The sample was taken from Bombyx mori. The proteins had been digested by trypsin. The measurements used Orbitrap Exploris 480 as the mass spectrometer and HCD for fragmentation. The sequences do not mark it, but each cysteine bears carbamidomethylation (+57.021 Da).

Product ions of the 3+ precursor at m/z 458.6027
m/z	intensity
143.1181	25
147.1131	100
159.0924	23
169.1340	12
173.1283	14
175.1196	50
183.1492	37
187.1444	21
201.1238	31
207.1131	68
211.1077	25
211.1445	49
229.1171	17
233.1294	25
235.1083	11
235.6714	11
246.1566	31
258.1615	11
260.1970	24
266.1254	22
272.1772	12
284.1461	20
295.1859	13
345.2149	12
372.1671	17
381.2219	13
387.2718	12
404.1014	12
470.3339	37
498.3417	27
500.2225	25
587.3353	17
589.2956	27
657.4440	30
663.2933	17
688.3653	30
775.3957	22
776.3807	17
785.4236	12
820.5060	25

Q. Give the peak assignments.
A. y1 = 147.1131, y2 = 260.1970, y3 2+ = 187.1444, y4 = 470.3339, y4 2+ = 235.6714, b2 = 235.1083, b3 = 372.1671, b4 = 500.2225, b5 = 663.2933, b6 = 776.3807, a2 = 207.1131

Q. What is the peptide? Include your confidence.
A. SFHQYLKPLIK
Conf.: 99%
Could also be: none found